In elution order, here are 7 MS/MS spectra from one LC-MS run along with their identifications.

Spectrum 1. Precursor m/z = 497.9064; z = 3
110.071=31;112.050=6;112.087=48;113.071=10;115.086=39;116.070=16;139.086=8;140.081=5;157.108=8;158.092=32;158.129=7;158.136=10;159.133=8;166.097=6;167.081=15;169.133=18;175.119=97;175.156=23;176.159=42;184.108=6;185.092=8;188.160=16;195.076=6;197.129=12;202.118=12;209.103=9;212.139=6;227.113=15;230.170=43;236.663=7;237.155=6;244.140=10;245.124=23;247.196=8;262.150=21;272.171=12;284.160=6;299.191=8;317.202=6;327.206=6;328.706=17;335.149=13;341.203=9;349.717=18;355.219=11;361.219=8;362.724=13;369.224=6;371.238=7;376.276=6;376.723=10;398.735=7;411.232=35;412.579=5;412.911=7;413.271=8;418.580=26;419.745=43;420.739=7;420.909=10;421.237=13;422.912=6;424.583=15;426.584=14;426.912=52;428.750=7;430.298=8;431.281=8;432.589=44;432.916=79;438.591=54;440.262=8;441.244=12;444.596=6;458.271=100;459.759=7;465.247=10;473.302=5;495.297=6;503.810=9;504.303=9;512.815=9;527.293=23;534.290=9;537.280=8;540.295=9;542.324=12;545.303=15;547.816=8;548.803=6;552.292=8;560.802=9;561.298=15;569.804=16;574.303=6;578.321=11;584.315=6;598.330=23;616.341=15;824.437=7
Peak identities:
y1 +R: 175.119
y2 +S: 262.150
y3 +V: 361.219
y4 +P: 458.271
b1 +[TMT6plex]-S: 317.202
b2 +R: 473.302
b2^2: 237.155
y1-H2O: 157.108
y1-NH3: 158.092
y2-H2O: 244.140
y2-NH3: 245.124
y4-H2O: 440.262
y4-NH3: 441.244
y5-H3PO4: 527.293
y6-H3PO4: 598.330
b3-H3PO4: 542.324
b4-H3PO4^2: 349.717
precursor-H3PO4^3: 465.247
internal-PVS: 284.160
imm R-NH3: 112.087
intact tag: 230.170
Top hit: [TMT6plex]-SRS[Phospho]RAS[Phospho]PVSR 95%
Mods: a TMT 6/10/11-plex tag on the N-terminus, phosphorylation on S3 and phosphorylation on S6
Theoretical neutral mass: 1490.6959 Da
Mass error: +1.0 ppm
Organism: Homo sapiens

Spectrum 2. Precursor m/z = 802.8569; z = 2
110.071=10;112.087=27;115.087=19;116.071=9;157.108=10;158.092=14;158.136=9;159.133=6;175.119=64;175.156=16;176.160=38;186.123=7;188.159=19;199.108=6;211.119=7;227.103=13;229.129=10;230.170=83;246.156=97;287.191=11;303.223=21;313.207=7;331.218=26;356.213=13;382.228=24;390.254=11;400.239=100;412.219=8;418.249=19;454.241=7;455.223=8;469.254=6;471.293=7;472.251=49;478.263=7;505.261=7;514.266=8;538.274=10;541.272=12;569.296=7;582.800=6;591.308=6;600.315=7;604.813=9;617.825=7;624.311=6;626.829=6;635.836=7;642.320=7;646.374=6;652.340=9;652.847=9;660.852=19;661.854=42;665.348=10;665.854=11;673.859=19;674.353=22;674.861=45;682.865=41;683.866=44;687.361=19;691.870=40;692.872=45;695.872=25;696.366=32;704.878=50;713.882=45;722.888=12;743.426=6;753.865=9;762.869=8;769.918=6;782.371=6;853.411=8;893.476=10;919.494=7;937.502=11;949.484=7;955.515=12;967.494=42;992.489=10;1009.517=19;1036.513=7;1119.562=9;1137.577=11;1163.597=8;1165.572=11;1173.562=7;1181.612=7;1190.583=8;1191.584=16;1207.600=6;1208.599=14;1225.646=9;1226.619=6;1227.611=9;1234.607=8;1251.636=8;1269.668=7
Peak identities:
y1 +R: 175.119
y2 +A: 246.156
y4 +PE: 472.251
b1 +[TMT6plex]-T: 331.218
y1-H2O: 157.108
y1-NH3: 158.092
y2-NH3: 229.129
y4-H2O: 454.241
y4-NH3: 455.223
y5-H3PO4: 541.272
y6-H3PO4: 642.320
y10-H3PO4: 1009.517
y10-H3PO4^2: 505.261
b2-H3PO4: 400.239
a1: 303.223
precursor-H3PO4^2: 753.865
internal-PGGRT: 469.254
imm R-NH3: 112.087
intact tag: 230.170
Top hit: [TMT6plex]-TS[Phospho]PGGRTS[Phospho]PEAR 95%
Mods: a TMT 6/10/11-plex tag on the N-terminus, phosphorylation on S2 and phosphorylation on S8
Theoretical neutral mass: 1603.6960 Da
Mass error: +2.0 ppm
Organism: Homo sapiens

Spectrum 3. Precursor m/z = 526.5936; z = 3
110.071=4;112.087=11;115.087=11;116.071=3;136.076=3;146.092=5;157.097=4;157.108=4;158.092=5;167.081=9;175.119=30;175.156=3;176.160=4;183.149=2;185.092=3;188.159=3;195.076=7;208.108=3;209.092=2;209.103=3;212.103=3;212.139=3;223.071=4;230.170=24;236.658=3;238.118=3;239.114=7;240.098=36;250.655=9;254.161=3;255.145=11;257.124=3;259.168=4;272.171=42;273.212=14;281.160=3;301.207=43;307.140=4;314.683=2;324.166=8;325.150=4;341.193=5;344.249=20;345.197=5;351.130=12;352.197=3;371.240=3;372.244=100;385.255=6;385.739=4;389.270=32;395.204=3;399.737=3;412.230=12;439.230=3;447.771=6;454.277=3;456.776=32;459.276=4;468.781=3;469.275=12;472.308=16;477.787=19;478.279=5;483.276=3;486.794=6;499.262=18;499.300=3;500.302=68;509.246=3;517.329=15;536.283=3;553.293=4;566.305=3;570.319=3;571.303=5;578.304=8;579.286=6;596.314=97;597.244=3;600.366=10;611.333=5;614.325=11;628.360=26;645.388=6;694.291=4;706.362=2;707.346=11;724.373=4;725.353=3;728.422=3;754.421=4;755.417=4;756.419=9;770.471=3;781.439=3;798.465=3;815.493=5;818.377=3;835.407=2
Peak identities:
y1 +R: 175.119
y2 +P: 272.171
y5 +SAS[Phospho]: 597.244
y6 +P: 694.291
b1 +[TMT6plex]-A: 301.207
b2 +A: 372.244
b3 +Q: 500.302
b4 +Q: 628.360
b5 +Q: 756.419
y1-H2O: 157.108
y1-NH3: 158.092
y2-H2O: 254.161
y2-NH3: 255.145
y3-H3PO4: 341.193
y4-H3PO4: 412.230
y5-H3PO4: 499.262
y6-H3PO4: 596.314
y7-H3PO4: 724.373
b3-NH3: 483.276
b4-NH3: 611.333
a1: 273.212
a2: 344.249
a3: 472.308
a4: 600.366
a5: 728.422
internal-PS-CO: 157.097
internal-PS-H2O: 167.081
internal-PS: 185.092
internal-QQ: 257.124
imm R-NH3: 112.087
intact tag: 230.170
Top hit: [TMT6plex]-AAQQQQPSAS[Phospho]PR 99%
Mods: a TMT 6/10/11-plex tag on the N-terminus and phosphorylation on S10
Theoretical neutral mass: 1576.7562 Da
Mass error: +1.8 ppm
Organism: Homo sapiens

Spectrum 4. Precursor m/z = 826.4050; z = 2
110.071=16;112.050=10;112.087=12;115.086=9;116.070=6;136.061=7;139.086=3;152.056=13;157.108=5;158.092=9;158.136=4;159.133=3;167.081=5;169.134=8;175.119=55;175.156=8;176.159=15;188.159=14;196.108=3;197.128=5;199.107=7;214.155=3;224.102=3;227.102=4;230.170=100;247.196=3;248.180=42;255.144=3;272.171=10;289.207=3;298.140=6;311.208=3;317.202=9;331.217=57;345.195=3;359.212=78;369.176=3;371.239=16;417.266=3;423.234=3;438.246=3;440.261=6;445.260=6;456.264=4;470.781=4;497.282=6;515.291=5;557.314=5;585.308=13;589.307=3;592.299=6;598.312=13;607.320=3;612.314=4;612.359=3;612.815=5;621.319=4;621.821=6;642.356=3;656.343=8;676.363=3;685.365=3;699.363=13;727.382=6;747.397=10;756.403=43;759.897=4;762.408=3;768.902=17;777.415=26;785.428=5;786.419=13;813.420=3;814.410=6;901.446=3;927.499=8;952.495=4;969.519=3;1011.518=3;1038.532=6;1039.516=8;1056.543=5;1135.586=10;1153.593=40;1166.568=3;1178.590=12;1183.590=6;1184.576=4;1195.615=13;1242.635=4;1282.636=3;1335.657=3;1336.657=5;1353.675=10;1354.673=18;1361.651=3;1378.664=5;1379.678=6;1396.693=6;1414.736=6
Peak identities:
y1 +R: 175.119
y3 +PV: 371.239
b1 +[TMT6plex]-E: 359.212
b2 +P: 456.264
b3 +E: 585.308
b4 +A: 656.343
b5 +A: 727.382
b6 +S: 814.410
b7 +S: 901.446
y1-H2O: 157.108
y1-NH3: 158.092
y4-H3PO4: 440.261
y5-H3PO4: 497.282
y10-H3PO4: 969.519
y12-H3PO4: 1195.615
y12-H3PO4^2: 598.312
b10-H3PO4: 1183.590
b10-H3PO4^2: 592.299
a1: 331.217
a3: 557.314
a6: 786.419
precursor-H3PO4^2: 777.415
internal-PEA: 298.140
internal-PEAA: 369.176
imm R-NH3: 112.087
intact tag: 230.170
Top hit: [TMT6plex]-EPEAASSRGS[Phospho]PVR 95%
Mods: a TMT 6/10/11-plex tag on the N-terminus and phosphorylation on S10
Theoretical neutral mass: 1650.7930 Da
Mass error: +1.5 ppm
Organism: Homo sapiens

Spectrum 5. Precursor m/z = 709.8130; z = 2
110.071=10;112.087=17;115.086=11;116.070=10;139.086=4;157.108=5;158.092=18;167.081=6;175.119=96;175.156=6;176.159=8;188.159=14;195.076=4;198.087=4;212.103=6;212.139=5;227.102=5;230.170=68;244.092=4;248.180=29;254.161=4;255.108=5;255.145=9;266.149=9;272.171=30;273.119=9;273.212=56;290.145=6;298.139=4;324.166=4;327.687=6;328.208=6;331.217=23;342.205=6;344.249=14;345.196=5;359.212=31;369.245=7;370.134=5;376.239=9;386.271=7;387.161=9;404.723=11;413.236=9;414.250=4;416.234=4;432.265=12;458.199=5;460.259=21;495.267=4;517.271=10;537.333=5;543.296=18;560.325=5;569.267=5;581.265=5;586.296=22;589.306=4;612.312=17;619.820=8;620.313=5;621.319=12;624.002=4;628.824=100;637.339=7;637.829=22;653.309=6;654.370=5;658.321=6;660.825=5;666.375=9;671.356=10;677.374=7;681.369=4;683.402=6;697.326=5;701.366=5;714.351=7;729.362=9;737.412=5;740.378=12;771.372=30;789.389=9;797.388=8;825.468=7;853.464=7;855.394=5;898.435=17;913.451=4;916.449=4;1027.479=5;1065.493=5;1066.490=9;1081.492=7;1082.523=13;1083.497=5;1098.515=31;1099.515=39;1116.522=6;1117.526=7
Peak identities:
y1 +R: 175.119
y2 +D: 290.145
y4 +LN: 517.271
b1 +[TMT6plex]-E: 359.212
b2 +T: 460.259
y1-H2O: 157.108
y1-NH3: 158.092
y2-NH3: 273.119
y3-NH3: 387.161
y5-H3PO4: 586.296
y6-H3PO4: 714.351
b3-CH4SO: 543.296
b4-CH4SO: 671.356
a1: 331.217
a2: 432.265
precursor-H3PO4^2: 660.825
imm R-NH3: 112.087
intact tag: 230.170
Top hit: [TMT6plex]-ETM[Oxidation]QS[Phospho]LNDR 99%
Mods: a TMT 6/10/11-plex tag on the N-terminus, oxidation on M3 and phosphorylation on S5
Theoretical neutral mass: 1417.6112 Da
Mass error: +0.2 ppm

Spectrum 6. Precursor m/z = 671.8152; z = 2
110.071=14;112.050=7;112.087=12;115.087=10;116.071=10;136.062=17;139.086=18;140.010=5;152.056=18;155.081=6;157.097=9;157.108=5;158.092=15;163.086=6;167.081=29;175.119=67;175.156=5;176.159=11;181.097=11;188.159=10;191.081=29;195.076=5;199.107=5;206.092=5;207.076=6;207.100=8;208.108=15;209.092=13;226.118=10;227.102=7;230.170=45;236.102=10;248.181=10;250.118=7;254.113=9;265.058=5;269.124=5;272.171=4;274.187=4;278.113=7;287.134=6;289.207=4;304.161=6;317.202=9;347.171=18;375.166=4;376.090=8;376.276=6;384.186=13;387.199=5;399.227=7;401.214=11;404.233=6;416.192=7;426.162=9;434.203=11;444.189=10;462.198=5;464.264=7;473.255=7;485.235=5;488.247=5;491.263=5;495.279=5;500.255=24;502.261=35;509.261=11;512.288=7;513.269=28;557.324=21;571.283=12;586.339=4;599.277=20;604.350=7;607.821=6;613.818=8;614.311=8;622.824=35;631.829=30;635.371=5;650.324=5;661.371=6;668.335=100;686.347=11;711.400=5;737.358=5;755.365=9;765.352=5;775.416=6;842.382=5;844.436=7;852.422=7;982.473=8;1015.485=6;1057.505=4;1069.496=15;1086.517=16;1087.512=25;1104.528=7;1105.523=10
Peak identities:
y1 +R: 175.119
y2 +E: 304.161
y3 +P: 401.214
b1 +[TMT6plex]-S: 317.202
b2 +S: 404.233
b3 +S: 491.263
b4 +L: 604.350
b5 +G: 661.371
b6 +N: 775.416
y1-H2O: 157.108
y1-NH3: 158.092
y2-NH3: 287.134
y3-NH3: 384.186
b3-H2O: 473.255
b4-H2O: 586.339
b7-H3PO4: 844.436
a1: 289.207
precursor-H3PO4^2: 622.824
imm R-NH3: 112.087
intact tag: 230.170
Top hit: [TMT6plex]-SSSLGNS[Phospho]PER 98%
Mods: a TMT 6/10/11-plex tag on the N-terminus and phosphorylation on S7
Theoretical neutral mass: 1341.6129 Da
Mass error: +2.2 ppm
Organism: Homo sapiens

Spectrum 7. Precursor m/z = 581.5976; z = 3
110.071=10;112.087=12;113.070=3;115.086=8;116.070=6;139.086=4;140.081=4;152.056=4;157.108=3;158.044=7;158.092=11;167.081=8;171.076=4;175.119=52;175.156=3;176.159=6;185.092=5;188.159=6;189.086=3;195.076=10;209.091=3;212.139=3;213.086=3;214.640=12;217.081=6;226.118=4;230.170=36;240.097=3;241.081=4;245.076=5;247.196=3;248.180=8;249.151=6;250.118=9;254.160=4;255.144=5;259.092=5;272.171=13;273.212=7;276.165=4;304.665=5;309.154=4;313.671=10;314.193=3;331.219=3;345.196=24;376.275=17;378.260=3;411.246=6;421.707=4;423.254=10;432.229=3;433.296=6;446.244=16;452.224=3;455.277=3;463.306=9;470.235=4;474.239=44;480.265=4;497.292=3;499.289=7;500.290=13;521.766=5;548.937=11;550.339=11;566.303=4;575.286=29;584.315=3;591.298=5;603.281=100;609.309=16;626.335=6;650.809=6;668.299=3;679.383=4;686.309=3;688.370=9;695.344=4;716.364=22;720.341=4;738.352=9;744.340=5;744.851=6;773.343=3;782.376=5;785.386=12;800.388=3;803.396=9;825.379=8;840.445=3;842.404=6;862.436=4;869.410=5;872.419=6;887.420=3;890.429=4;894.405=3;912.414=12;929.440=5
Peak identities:
y1 +R: 175.119
y2 +R: 331.219
y3^2 +P: 214.640
b1 +[TMT6plex]-D: 345.196
b2 +E: 474.239
b3 +E: 603.281
b4 +L: 716.364
b5 +S: 803.396
b6 +S: 890.429
y1-H2O: 157.108
y1-NH3: 158.092
y2-NH3: 314.193
y3-NH3: 411.246
y4-H3PO4: 497.292
y4-H3PO4^2: 249.151
y5-H3PO4: 626.335
y5-H3PO4^2: 313.671
y7-H3PO4: 842.404
y7-H3PO4^2: 421.707
y8-H3PO4: 929.440
y9-H3PO4^2: 521.766
y11-H3PO4^2: 650.809
b5-H2O: 785.386
b6-H2O: 872.419
a2: 446.244
a3: 575.286
a4: 688.370
a6: 862.436
precursor-H3PO4^3: 548.937
internal-SE-CO: 189.086
internal-SE: 217.081
internal-EE-H2O: 241.081
internal-PR: 254.160
internal-EE: 259.092
imm R-NH3: 112.087
intact tag: 230.170
Top hit: [TMT6plex]-DEELSSEES[Phospho]PRR 99%
Mods: a TMT 6/10/11-plex tag on the N-terminus and phosphorylation on S9
Theoretical neutral mass: 1741.7723 Da
Mass error: -0.7 ppm
Organism: Homo sapiens

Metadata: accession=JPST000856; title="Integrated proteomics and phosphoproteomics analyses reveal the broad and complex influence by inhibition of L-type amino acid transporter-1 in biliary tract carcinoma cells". Organism(s): Homo sapiens. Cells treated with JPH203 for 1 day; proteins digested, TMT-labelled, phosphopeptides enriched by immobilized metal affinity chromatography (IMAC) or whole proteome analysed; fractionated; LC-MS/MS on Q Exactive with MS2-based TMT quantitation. Sample conditions: strain: KKU-100; material: biliary tract cancer cells; extract: IMAC phosphopeptide enrichment. The peptides come from proteins digested with trypsin. The mass spectrometer was Q Exactive.